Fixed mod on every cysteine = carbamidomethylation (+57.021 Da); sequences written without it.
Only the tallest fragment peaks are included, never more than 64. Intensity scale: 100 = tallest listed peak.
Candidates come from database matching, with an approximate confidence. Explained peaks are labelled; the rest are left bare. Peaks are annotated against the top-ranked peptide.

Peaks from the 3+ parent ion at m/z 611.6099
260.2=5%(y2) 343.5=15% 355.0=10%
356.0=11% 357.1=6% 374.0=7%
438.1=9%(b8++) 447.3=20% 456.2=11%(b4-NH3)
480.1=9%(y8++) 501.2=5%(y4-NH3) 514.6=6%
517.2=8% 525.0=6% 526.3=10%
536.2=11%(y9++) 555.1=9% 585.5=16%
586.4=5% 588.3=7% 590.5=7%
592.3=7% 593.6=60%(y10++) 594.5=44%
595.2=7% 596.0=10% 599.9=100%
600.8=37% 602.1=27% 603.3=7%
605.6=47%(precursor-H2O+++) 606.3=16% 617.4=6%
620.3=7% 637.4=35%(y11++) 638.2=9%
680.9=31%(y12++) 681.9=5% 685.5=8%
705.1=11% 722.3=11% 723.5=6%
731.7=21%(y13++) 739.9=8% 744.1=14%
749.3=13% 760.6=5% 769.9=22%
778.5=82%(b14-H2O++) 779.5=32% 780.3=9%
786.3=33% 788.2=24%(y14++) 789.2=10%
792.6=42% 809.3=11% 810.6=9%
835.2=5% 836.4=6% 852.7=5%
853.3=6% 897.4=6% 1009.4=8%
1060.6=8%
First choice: QENTSSDISDHTEELK (confident, 99%)
Mods: none | Formula: C73H117N21O34 | Calculated mass: 1831.8072 Da | Precursor error: +0.4 ppm | Bond coverage: 8 of 15 | Protein match: Uncharacterized protein (KP509_34G055000, A0A8T2QK62) | Protein positions: 1518-1533

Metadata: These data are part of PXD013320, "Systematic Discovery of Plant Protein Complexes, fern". Species of origin: Ceratopteris richardii. Conditions of this sample: run type: fraction series; material: frond extract; extract: native extract, size exclusion chromatography. The sample was digested using trypsin. Analysis was carried out on Orbitrap Fusion. Expect fragment mass errors of up to 0.5 m/z.